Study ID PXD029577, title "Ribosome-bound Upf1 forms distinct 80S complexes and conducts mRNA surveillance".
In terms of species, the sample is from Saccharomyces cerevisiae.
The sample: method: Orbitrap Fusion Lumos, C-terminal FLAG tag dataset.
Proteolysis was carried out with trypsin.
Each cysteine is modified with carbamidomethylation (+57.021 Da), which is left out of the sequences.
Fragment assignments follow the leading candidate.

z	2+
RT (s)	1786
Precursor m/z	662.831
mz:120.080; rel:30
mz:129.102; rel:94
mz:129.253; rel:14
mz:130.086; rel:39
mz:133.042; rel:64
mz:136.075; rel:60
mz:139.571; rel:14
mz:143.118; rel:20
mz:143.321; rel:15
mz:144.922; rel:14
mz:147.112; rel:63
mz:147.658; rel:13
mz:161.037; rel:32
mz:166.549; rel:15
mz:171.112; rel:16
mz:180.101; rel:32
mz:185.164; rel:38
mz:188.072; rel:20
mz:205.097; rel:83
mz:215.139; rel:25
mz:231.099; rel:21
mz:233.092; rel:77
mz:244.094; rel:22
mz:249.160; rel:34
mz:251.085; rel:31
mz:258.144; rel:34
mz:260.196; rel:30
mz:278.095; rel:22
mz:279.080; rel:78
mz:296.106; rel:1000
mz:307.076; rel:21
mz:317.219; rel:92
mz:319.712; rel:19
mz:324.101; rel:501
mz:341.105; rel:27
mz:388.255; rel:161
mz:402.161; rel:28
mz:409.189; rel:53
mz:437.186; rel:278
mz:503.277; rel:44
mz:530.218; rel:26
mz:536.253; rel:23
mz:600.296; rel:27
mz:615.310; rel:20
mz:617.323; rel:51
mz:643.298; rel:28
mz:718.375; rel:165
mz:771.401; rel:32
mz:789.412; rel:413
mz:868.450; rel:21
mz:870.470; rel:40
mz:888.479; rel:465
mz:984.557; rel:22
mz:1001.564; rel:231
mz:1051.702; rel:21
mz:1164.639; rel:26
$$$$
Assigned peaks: {"y1+ +K": 147.11, "y2+ +L": 260.20, "y3+ +G": 317.22, "y4+ +A": 388.26, "y5+ +D": 503.28, "y6+ +N": 617.32, "y7+ +T": 718.38, "y8+ +A": 789.41, "y9+ +V": 888.48, "y10+ +I": 1001.56, "y11+ +Y": 1164.64, "b2+ +CY": 324.10, "b3+ +I": 437.19, "b4+ +V": 536.25, "y1-H2O+": 129.10, "y1-NH3+": 130.09, "y6-NH3+": 600.30, "y8-H2O+": 771.40, "y9-H2O+": 870.47, "a1+": 133.04, "a2+": 296.11, "a3+": 409.19, "internal VA-CO": 143.12, "internal VA": 171.11, "internal DAG": 244.09, "internal ATND": 402.16, "imm(Y)": 136.08}
Rank 1: CYIVATNDAGLK - 99%
Chemical formula: C57H93N15O19S
Protein match: rRNA-processing protein FCF1 (FCF1, Q05498)
Residues: 150-161
Organism: Saccharomyces cerevisiae